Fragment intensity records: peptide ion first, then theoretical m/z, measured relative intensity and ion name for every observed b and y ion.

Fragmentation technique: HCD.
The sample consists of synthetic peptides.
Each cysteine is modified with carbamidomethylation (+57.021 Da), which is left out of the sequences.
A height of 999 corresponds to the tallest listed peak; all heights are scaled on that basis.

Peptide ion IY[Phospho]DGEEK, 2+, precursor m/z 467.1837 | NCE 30
147.113	260	y1
276.155	300	y2
357.121	250	b2
462.219	260	y4
472.148	130	b3
529.169	100	b4
577.246	460	y5
658.212	80	b5
820.276	999	y6

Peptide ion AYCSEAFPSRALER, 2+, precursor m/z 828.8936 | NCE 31
175.119	999	y1
235.108	118	b2
395.138	235	b3
414.738	118	y7++
488.283	294	y4
523.791	705	y9++
611.213	59	b5
631.828	118	y11++
682.250	118	b6
711.843	294	y12++
793.375	118	y13++
975.537	59	y8
1169.504	59	b10
1482.668	470	b13

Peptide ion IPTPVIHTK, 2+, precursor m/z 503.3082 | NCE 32
147.113	30	y1
211.144	150	b2
248.160	70	y2
312.192	80	b3
347.716	420	y6++
385.219	160	y3
398.240	70	y7++
446.766	280	y8++
498.303	110	y4
508.313	20	b5
597.372	80	y5
694.425	999	y6
795.472	270	y7
892.525	170	y8